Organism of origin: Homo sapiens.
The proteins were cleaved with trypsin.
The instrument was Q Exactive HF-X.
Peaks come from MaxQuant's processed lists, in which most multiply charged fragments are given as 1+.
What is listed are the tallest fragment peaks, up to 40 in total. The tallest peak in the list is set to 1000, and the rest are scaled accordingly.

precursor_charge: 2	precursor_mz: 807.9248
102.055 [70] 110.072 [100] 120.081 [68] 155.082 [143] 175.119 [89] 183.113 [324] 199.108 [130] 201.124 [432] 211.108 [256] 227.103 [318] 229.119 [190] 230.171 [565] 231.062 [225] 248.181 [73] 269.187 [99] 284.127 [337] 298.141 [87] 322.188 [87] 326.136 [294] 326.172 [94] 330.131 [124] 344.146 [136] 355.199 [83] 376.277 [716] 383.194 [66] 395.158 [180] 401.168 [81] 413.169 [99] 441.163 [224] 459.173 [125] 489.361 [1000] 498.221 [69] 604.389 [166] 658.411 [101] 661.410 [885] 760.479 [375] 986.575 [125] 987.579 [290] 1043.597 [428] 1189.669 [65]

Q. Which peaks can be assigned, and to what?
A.
  376.277 y1
  489.361 y2
  604.389 y3
  661.410 y4
  760.479 y5
  986.575 y7
  1043.597 y8
  229.119 b2
  344.146 b3
  459.173 b4
  211.108 b2-H2O
  326.136 b3-H2O
  441.163 b4-H2O
  102.055 a1
  201.124 a2
  155.082 int GP
  199.108 int PE-CO
  227.103 int PE
  231.062 int DD
  284.127 int GPE
  326.172 int PEV
  330.131 int VDD
  383.194 int DLGP
  401.168 int DDLG
  498.221 int PEVGD
  230.171 tag ion

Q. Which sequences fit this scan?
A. EVDDLGPEVGDIK[TMT6plex]
Match confidence: firm, 99%

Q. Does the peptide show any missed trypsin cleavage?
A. No missed cleavages.

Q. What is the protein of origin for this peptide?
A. ATP-dependent RNA helicase DHX15 (DHX15, O43143), residues 372 to 384.